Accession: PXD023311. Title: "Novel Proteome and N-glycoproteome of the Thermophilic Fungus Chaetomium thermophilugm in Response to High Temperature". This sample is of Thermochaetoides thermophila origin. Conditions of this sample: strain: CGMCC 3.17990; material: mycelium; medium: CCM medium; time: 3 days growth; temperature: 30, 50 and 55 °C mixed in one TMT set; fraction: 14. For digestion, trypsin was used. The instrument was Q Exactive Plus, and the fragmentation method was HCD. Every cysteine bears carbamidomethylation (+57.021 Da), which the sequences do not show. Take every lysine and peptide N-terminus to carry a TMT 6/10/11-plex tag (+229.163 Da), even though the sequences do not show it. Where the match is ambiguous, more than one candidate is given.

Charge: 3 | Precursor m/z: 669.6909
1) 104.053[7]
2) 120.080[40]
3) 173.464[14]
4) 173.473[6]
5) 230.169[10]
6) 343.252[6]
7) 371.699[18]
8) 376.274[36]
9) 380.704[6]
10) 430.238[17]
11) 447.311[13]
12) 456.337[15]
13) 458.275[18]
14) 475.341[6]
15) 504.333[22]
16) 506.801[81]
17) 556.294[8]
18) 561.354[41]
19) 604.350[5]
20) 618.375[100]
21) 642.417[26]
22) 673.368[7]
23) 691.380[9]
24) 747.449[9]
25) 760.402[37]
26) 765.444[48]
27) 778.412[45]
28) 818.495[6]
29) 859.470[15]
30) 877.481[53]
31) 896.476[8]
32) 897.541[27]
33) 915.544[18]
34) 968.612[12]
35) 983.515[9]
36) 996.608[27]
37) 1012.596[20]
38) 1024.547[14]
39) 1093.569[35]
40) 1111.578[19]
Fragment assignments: 376.27 -> y1, 447.31 -> y2, 504.33 -> y3, 561.35 -> y4, 618.38 -> y5, 765.44 -> y6, 896.48 -> y7, 983.52 -> y8, 604.35 -> b4, 691.38 -> b5, 778.41 -> b6, 877.48 -> b7, 1024.55 -> b8, 1111.58 -> b9, 673.37 -> b5-18, 760.40 -> b6-18, 859.47 -> b7-18, 1093.57 -> b9-18, 104.05 -> imm M, 120.08 -> imm F, 230.17 -> whole tag
Likeliest peptide: SVTSSSVFSMFGGGAK (prob. 99%)
Modified residues: only the fixed ones; Error: -2.0 ppm; Matched intensity: 63%; Source protein: Ran-specific GTPase-activating protein 1-like protein (CTHT_0026550, G0S6K6); Observed mass: 2006.051 Da; Residues the ladder does not order: S1-S4
Looks chimeric with: IIWPTGVPPAGSQVK, charge 3, m/z 670.07; its peaks: 456.34 -> b2, 475.34 -> y2, 642.42 -> b3, 747.45 -> y5, 818.50 -> y6, 897.54 -> b6, 915.54 -> y7, 996.61 -> b7, 1012.60 -> y8